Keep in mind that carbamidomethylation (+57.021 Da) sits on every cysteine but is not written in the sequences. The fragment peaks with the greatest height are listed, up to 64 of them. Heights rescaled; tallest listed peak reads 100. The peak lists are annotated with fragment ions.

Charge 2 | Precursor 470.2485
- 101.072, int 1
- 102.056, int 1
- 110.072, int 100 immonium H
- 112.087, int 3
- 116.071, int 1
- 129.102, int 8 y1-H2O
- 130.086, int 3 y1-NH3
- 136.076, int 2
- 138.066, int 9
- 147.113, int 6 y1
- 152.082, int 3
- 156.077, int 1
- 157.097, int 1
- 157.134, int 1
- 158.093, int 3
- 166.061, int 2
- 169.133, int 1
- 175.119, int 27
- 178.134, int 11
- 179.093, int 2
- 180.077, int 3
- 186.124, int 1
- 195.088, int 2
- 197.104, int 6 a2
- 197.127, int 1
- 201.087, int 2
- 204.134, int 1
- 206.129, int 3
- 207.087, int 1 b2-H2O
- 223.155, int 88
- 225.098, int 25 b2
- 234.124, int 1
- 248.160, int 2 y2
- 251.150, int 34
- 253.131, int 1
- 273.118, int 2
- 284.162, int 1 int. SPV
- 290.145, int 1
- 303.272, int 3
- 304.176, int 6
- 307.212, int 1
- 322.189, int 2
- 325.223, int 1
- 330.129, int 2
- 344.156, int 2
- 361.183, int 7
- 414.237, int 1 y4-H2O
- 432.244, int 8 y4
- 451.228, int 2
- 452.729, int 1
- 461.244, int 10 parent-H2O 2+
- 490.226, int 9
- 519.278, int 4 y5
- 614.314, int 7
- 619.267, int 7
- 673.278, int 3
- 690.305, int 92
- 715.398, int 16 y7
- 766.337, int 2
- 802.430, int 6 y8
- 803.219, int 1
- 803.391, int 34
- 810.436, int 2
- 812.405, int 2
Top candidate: HSPVSPSTK
Conf.: secure
Lower-ranked matches: none close
Elemental formula: C40H66N12O14; Precursor error: +0.3 ppm; Intensity explained: 33%; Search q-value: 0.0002; Species: Homo sapiens
Probable second peptide in the scan: HIAEEADR [z=2] - y1 at 175.119, b2 at 251.150, y2 at 290.145, b3 at 322.189, y3 at 361.183, b4 at 451.228, y4 at 490.226, y5 at 619.267, y6 at 690.305, b7 at 766.337, y7 at 803.391

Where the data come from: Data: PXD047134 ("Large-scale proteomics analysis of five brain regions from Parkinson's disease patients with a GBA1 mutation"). The sample was obtained from Homo sapiens. Sample details: material: brain tissue; clinical group: control. Protein digestion was performed with trypsin. The instrument in this experiment was Q Exactive HF; ions were fragmented by HCD.